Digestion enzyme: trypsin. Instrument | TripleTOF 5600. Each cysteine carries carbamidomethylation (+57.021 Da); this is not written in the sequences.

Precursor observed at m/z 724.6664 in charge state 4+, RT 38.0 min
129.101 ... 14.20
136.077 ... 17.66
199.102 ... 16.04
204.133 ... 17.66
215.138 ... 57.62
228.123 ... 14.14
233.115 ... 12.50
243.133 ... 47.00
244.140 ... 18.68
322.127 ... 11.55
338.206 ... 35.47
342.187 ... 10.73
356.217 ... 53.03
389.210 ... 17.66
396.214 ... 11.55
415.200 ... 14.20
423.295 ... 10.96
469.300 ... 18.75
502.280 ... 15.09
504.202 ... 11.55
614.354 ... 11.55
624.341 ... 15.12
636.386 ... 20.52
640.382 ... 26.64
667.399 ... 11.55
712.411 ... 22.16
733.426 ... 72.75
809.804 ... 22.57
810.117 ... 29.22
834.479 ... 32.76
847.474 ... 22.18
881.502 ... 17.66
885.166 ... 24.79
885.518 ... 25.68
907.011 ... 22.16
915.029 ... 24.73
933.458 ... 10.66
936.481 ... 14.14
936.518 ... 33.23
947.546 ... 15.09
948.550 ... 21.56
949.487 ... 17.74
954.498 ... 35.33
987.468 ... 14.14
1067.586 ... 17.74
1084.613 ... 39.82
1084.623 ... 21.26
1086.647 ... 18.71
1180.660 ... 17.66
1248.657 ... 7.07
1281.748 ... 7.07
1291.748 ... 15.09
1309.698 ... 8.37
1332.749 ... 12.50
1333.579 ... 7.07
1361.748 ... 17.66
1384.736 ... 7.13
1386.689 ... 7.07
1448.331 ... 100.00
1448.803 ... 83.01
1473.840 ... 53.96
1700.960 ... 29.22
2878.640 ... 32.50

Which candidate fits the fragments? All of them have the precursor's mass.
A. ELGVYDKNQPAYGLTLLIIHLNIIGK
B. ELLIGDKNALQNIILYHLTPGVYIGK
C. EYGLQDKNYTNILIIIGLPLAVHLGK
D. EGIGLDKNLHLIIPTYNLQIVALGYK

B, sequence ELLIGDKNALQNIILYHLTPGVYIGK. b and y ions matched in the spectrum: 3 for A, 15 for B, 1 for C and 0 for D.

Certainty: very high, 99%
Assignments: 204.13 y2, 733.43 y7, 834.48 y8, 947.55 y9, 1084.61 y10, 624.34 y11++, 1473.84 y13, 1700.96 y15, 915.03 y16++, 847.47 y23+++, 885.17 y24+++, 243.13 b2, 356.22 b3, 469.30 b4, 1309.70 b12, 129.10 y1-H2O, 1067.59 y10-NH3, 338.21 b3-H2O, 936.52 b9-H2O, 215.14 a2, 136.08 imm Y